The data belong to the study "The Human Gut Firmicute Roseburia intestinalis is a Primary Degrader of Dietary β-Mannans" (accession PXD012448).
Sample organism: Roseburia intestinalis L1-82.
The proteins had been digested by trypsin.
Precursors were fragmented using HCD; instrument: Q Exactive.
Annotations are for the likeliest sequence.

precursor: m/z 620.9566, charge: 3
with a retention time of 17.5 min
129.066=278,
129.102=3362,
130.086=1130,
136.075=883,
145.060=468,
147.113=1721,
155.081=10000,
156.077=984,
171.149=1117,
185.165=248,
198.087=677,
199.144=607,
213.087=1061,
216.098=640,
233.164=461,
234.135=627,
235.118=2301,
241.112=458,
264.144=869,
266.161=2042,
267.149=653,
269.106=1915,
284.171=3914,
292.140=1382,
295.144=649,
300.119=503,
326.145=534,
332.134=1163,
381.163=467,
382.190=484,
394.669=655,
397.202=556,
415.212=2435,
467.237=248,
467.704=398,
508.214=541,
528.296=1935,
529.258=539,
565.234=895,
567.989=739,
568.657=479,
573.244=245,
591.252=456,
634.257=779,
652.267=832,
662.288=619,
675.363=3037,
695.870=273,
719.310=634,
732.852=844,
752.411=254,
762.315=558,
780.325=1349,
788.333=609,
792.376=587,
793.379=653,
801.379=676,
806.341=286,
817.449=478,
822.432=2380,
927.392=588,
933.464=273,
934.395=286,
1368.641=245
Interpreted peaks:
147.113,y1 +K
284.171,y2 +H
415.212,y3 +M
528.296,y4 +I
675.363,y5 +F
822.432,y6 +F
732.852,y13^2+
801.379,y14^2+ +H
129.066,b1 +(cam)-A
129.102,y1-18
130.086,y1-17
266.161,y2-18
397.202,y3-18
933.464,y7-17
467.237,y7-17^2+
792.376,y14-18^2+
198.087,int(SAG-18)
216.098,int(SAG)
300.119,int(PDS)
382.190,int(IMH)
529.258,int(FIMH)
Peptide: (cam)-AMHPDSAGSQFFIMHK (prob. 0.80)